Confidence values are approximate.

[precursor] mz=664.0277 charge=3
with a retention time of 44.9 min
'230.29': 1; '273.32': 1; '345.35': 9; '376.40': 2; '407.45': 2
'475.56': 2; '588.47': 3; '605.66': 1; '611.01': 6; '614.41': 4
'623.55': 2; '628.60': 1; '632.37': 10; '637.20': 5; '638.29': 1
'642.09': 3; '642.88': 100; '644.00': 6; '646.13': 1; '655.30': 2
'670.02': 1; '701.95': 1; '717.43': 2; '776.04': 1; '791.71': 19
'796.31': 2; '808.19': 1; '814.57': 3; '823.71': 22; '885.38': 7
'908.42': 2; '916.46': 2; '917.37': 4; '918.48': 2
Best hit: (+229.16)-DPSQRPSM(+15.99)EEIVK(+229.16)
P(correct): 99%
Molecular formula: C79[13C]8H146N20[15N]2O28S
Precursor mass error: +0.3 ppm
Bonds covered: 4 of 12
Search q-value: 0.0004
Species: Homo sapiens
Observed mass: 1989.061 Da
Order taken from the database: P2-E10
Fragment matches: b(1) 345.35, y(1) 376.40, y(2) 475.56, y(3) 588.47, y(12)-H2O^2 814.57, y(12)^2 823.71

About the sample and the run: The sample was obtained from Homo sapiens. Sample conditions: run type: fraction series; material: hiPSC-derived pancreatic endocrine cells and adult pancreatic islets (mixed in TMT pool); extract: basic pH reversed-phase peptide fraction. Cleaved with trypsin. Fragmentation was carried out by CID, with Orbitrap Fusion as the instrument. Fragment masses are of low resolution, good to about 0.5 m/z.